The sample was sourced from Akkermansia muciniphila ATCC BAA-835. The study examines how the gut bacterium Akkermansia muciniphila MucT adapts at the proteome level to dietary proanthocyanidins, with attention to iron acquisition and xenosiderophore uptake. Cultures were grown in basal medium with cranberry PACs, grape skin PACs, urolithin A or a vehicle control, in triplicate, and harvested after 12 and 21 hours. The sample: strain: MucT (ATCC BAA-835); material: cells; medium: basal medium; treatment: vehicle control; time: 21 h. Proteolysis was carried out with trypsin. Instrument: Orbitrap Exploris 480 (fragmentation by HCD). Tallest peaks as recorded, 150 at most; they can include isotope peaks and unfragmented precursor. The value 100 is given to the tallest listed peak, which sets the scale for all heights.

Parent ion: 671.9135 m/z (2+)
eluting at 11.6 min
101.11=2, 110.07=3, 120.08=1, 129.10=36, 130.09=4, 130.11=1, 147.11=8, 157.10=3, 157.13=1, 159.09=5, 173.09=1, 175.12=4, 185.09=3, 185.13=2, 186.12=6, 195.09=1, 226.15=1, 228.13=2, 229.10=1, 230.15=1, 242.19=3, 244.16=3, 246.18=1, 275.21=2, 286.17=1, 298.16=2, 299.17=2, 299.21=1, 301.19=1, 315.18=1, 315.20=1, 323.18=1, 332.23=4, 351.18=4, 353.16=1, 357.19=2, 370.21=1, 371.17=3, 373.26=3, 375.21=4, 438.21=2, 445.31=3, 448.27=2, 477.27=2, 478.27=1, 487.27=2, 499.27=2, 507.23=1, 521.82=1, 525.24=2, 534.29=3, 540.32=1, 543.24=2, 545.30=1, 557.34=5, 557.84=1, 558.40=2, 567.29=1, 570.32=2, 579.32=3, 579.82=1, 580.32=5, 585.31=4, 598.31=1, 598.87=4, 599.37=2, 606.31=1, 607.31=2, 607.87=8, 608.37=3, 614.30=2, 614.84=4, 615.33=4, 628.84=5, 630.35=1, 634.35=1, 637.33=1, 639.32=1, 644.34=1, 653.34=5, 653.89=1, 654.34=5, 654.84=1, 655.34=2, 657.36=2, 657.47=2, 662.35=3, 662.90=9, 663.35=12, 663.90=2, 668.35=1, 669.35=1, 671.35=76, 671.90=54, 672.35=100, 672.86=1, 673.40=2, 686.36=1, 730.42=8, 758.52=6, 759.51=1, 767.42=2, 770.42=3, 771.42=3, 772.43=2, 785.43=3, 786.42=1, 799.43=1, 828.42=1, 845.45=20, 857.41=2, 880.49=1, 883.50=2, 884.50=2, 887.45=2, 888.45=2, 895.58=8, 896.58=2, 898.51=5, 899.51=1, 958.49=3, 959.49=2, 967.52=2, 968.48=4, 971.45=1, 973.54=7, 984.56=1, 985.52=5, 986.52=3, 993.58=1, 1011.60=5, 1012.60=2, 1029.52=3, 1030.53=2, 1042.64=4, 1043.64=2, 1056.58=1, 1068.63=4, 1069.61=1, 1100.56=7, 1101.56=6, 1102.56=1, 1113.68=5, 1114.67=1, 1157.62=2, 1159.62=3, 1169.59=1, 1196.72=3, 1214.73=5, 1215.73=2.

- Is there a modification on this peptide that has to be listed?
  No modifications to list.

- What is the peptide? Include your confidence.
  KTAFHTVILGKK
Probability correct: 0.99

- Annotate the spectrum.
  101.11: a1, 110.07: Imm-H, 120.08: Imm-F, 129.10: y1-18, 130.09: y1-17, 130.11: y1-18+i, 147.11: y1, 230.15: b2, 275.21: y2, 299.21: LGK internal, 301.19: b3, 315.20: y3-17, 332.23: y3, 445.31: y4, 521.82: y9^2, 557.34: y10^2, 558.40: y5, 567.29: b5-18, 585.31: b5, 598.87: b11^2, 599.37: b11^2+i, 607.87: y11^2, 608.37: y11^2+i, 657.47: y6, 662.90: precursor-18^2, 668.35: b6-18, 669.35: b6-18+i, 686.36: b6, 758.52: y7, 767.42: b7-18, 785.43: b7, 895.58: y8, 896.58: y8+i, 898.51: b8, 899.51: b8+i, 993.58: b9-18, 1011.60: b9, 1012.60: b9+i, 1042.64: y9, 1043.64: y9+i, 1068.63: b10, 1113.68: y10, 1114.67: y10+i, 1196.72: b11, 1214.73: y11, 1215.73: y11+i

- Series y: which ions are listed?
  y1, y2, y3, y4, y5, y6, y7, y8, y9, y10 and y11.

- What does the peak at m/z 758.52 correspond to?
  m/z 758.52 is labelled y7, which refers to the last 7 residues (TVILGKK), charge 1+.

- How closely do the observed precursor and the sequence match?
  Since the calculated m/z is 671.9139, the error works out to -0.6 ppm.